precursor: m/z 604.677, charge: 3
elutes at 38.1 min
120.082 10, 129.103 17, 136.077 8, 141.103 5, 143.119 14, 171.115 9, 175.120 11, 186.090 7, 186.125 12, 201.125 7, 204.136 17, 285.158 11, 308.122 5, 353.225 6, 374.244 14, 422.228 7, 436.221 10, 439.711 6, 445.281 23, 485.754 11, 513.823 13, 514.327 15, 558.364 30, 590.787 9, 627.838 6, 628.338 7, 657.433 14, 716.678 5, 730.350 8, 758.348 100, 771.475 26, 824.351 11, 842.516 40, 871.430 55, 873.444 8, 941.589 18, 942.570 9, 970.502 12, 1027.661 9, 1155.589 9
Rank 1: TRAEDGAGIVANVIAGIGK, probability 99%
Formula: C77H134N24O26
Calculated mass: 1810.9901 Da
Share of listed intensity explained: 76%
Backbone bonds with an ion: 9 of 18
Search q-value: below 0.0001
Source protein: Methyl-accepting chemotaxis protein (C3Y92_15340, A0A4P6HSY1)
Protein positions: 508-526
Neutral mass: 1811.009 Da
Residues the ladder does not order: T1-G8, G16-I17, G18-K19
Identified fragments: b8+ 758.35, b9+ 871.43, y9+ 842.52, y6+ 558.36, y8+ 771.48, y5+ 445.28, y10+ 941.59, y2+ 204.14, y1-H2O+ 129.10, y4+ 374.24, internal GI-CO 143.12, y7+ 657.43, b10+ 970.50, y2-H2O+ 186.13, internal VAN 285.16, b10++ 485.75, b9++ 436.22, internal GI 171.12, b12+ 1155.59, a8+ 730.35, b13++ isotope 628.34, internal AN 186.09, b13++ 627.84

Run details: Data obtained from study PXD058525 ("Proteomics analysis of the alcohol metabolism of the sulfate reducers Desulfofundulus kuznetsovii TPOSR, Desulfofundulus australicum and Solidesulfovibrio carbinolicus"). Recorded for this sample: material: cells; genotype: wild type; treatment: electron donor: methanol; dose: 20 mM; medium: sulfate basal medium with cobalt and vitamin B12; time: mid-exponential phase. enzyme=trypsin. MS instrument: Orbitrap Exploris 480 | fragmentation: HCD.